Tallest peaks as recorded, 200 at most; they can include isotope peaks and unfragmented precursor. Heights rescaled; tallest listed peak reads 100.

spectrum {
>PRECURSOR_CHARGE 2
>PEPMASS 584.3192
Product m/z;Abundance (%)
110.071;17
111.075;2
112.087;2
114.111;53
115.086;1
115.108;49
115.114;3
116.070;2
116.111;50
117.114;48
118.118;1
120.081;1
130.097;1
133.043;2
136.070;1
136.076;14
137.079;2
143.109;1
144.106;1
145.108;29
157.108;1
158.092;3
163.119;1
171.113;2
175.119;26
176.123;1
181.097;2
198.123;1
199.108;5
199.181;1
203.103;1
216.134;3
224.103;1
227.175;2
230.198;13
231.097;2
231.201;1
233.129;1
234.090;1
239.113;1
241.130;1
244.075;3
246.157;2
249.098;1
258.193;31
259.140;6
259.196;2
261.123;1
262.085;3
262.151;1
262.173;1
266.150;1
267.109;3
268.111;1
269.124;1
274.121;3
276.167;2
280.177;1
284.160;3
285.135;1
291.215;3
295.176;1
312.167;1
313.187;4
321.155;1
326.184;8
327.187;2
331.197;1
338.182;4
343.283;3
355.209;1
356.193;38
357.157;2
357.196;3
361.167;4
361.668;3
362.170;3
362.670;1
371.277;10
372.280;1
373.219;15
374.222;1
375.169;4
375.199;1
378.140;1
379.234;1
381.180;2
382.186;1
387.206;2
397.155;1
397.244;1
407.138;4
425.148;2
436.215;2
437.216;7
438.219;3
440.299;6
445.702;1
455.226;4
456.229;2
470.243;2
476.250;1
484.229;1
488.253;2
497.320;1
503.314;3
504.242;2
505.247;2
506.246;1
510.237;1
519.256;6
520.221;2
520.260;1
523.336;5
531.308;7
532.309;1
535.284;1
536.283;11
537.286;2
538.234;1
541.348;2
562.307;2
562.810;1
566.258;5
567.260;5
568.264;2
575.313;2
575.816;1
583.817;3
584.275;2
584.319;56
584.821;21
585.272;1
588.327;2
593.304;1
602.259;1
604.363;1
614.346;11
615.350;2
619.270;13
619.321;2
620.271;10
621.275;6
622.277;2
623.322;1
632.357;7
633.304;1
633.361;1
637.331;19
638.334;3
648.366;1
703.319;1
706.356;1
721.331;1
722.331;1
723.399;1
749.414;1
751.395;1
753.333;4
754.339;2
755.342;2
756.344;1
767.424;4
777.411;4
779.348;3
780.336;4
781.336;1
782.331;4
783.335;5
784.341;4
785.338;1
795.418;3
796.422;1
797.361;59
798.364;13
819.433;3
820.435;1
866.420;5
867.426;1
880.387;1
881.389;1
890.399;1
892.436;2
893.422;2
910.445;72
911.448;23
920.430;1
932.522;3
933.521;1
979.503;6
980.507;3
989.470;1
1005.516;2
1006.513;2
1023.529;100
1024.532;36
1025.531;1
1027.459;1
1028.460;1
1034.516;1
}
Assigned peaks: 910.445 (y7), 797.361 (y6), 584.319 (prec(2+)), 114.111 (reporter), 116.111 (reporter), 115.108 (reporter), 117.114 (reporter), 356.193 (y3-NH3), 258.193 (b1), 145.108 (cleaved tag), 175.119 (y1), 911.448 (y7+i), 584.821 (prec(2+)+i), 637.331 (y5), 373.219 (y3), 136.076 (Imm-Y), 798.364 (y6+i), 230.198 (a1), 614.346 (b4-H2O), 536.283 (y4), 371.277 (b2), 531.308 (b3), 632.357 (b4), 519.256 (y4-NH3), 259.140 (y2-NH3), 199.108 (PT internal), 407.138 (C[+57.0215]TY-H2O internal), 767.424 (a5), 375.169 (IC[+57.0215]T internal), 780.336 (y6-NH3), 777.411 (b5-H2O), 638.334 (y5+i), 158.092 (y1-NH3), 362.170 (TYP internal), 274.121 (IC[+57.0215] internal), 262.085 (C[+57.0215]T internal), 795.418 (b5), 244.075 (C[+57.0215]T-H2O internal), 779.348 (y6-H2O), 503.314 (a3), 343.283 (a2), 357.196 (y3-NH3+i), 115.114 (reporter), 425.148 (C[+57.0215]TY internal), 615.350 (b4-H2O+i), 171.113 (PT-CO internal), 537.286 (y4+i), 893.422 (y7-NH3), 357.157 (IC[+57.0215]T-H2O internal), 259.196 (b1+i), 276.167 (y2), 892.436 (y7-H2O), 575.313 (prec-H2O(2+)), 137.079 (Imm-Y+i), 133.043 (Imm-C(cam)), 619.321 (y5-H2O), 112.087 (Imm-R-NH3), 181.097 (PT-H2O internal), 234.090 (C[+57.0215]T-CO internal), 604.363 (a4), 261.123 (YP internal), 575.816 (prec-H2O(2+)+i), 157.108 (y1-H2O), 118.118 (reporter+i), 538.234 (IC[+57.0215]TY internal), 520.260 (y4-NH3+i), 372.280 (b2+i), 176.123 (y1+i), 796.422 (b5+i), 781.336 (y6-NH3+i), 374.222 (y3+i), 231.201 (a1+i), 355.209 (y3-H2O), 233.129 (YP-CO internal), 532.309 (b3+i), 633.361 (b4+i)
First choice: [+144.1021]-LIC[+57.0215]TYPTR (99%)
Calculated mass: 1166.6240 Da
Mass error: -0.1 ppm
Matched intensity: 66%
Backbone bonds with an ion: 7 of 7
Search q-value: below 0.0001
Source protein: Disintegrin and metalloproteinase domain-containing protein 32 (Adam32, Q8K410)
Residues: 556-563
Organism: Mus musculus
Precursor neutral mass: 1166.624 Da

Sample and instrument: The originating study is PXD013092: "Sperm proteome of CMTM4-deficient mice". organism=Mus musculus. Conditions of this sample: material: sperm; itraq mix: Cmtm4 knockout and wild type. Enzymatic digestion was performed using trypsin. Note that the instrument was Q Exactive.